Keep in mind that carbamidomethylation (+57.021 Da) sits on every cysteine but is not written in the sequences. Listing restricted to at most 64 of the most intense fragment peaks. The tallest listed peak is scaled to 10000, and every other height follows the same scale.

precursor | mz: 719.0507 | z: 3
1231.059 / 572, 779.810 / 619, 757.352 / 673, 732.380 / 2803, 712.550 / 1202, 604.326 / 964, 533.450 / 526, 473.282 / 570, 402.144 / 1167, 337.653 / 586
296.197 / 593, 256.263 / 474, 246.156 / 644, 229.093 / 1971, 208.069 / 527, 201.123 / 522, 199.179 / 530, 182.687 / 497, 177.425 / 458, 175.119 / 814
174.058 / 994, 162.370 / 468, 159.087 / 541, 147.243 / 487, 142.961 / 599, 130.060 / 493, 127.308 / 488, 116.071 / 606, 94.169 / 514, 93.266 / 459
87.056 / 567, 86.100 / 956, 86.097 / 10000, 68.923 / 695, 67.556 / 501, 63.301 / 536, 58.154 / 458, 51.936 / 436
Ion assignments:
175.119	y1 +R
246.156	y2 +A
473.282	y4 +QV
604.326	y5 +M
732.380	y7 +GA
174.058	b1 +[Acetyl]-M
402.144	b3 +NN
201.123	internal-IS
229.093	internal-NN
86.097	imm. L/I
87.056	imm. N
Call: [Acetyl]-MNNPAISNLILSLGAMQVAR
Probability: 90%
Lower-ranked matches: -
Modifications: acetylation on the N-terminus
Formula: C92H159N27O28S2
Calculated monoisotopic mass: 2154.1289 Da
Cleavages seen: 7 of 19
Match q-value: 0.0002
Residues whose order the peaks leave open: P4-L13, G14-A15, Q17-V18

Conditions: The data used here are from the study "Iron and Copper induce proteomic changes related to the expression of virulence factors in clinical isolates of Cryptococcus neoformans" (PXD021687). Species sampled: Cryptococcus neoformans VNI. Recorded for this sample: strain: clinical isolate 2807 (VNI); material: cytoplasmic protein extract of yeast cells; medium: minimal medium. Peptides were generated by digestion with trypsin. Spectra from Q Exactive HF.